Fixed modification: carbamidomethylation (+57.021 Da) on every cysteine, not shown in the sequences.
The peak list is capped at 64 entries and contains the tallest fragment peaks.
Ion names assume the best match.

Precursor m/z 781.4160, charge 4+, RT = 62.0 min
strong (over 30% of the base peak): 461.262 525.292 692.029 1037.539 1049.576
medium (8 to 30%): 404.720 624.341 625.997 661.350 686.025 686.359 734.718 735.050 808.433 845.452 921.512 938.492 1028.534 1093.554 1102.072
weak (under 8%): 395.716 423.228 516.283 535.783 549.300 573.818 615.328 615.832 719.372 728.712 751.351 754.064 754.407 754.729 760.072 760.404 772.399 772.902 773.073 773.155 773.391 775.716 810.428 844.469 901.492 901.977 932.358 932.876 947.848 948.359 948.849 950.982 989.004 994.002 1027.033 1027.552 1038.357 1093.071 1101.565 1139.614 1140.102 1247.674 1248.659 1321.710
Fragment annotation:
y20++: 1037.539
b10++: 525.292
b9++: 461.262
b10: 1049.576
y20+++: 692.029
y18++: 938.492
b8: 808.433
b12++: 624.341
y20-H2O++: 1028.534
y21+++ isotope: 735.050
y8: 845.452
b9: 921.512
b8++: 404.720
y21++ isotope: 1102.072
y18+++: 625.997
y21+++: 734.718
y13++: 661.350
y21++: 1101.565
y8++: 423.228
b22+++ isotope: 760.404
b17++: 901.492
b8-H2O++: 395.716
y21-NH3++: 1093.071
b22++: 1139.614
y10++: 535.783
b22+++: 760.072
b10-H2O++: 516.283
b12-NH3++: 615.832
b12: 1247.674
y22+++: 772.399
b12-H2O++: 615.328
y19++: 989.004
b20++: 1027.033
y5: 549.300
b11++: 573.818
First choice: RPPEVASAIQPTPVSRDPPGPQPQASSSIR (confidence 0.90)
Formula: C134H220N42O44
Theoretical neutral mass: 3121.6269 Da
Explained intensity: 81%
Backbone bonds with an ion: 9 of 29
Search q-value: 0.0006
Source protein: Pro-interleukin-16 (Il16, O54824)
Protein positions: 805-834
Organism: Mus musculus
Precursor neutral mass: 3121.635 Da
Residues whose order the peaks leave open: R1-A8, P13-D17, P18-G20, P21-Q22, P23-A25, S26-R30

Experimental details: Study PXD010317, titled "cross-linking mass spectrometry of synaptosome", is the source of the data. Organism(s): Mus musculus. Experimental condition: run type: fraction series; strain: C57BL/6; material: cerebellum; extract: synaptosome fraction; treatment: DSSO cross-linking; fraction: SCX fraction 17. Digestion enzyme: trypsin. MS2 spectra: CID, acquired on LTQ Orbitrap Elite.